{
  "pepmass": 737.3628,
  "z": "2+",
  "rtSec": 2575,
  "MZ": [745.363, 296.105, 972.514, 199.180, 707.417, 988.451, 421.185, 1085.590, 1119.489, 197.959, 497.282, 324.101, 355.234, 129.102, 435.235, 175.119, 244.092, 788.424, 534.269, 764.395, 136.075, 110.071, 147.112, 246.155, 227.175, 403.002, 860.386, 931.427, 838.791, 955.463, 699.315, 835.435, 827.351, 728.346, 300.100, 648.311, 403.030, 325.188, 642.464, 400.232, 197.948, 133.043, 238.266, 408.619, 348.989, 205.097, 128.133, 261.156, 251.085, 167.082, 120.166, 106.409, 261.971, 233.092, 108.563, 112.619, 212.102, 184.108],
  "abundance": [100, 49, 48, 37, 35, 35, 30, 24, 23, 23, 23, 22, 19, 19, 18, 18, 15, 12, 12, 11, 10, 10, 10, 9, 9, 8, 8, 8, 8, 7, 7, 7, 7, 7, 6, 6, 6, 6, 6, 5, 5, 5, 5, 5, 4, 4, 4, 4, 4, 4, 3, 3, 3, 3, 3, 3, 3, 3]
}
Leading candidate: LIQMGADPNIC(cam)NK (99%)
PTMs: carbamidomethylation on C11 | Chemical formula: C61H104N18O20S2 | Precursor error: -0.4 ppm | Share of listed intensity explained: 44% | Bond coverage: 11 of 12 | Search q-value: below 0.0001 | Measured neutral mass: 1472.711 Da
Matched peaks: 147.112 y1 | 261.156 y2 | 421.185 y3 | 534.269 y4 | 648.311 y5 | 745.363 y6 | 860.386 y7 | 931.427 y8 | 988.451 y9 | 1119.489 y10 | 227.175 b2 | 355.234 b3 | 129.102 y1-H2O | 199.180 a2 | 244.092 int GAD | 325.188 int PNI | 133.043 imm C(cam)

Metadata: Taxonomy: Schistosoma mansoni. Experimental condition: material: esophageal fragment of adult worm; time: adult, 45 days after mouse infection. Proteins were subjected to digestion with trypsin. Analysis was carried out on Q Exactive HF.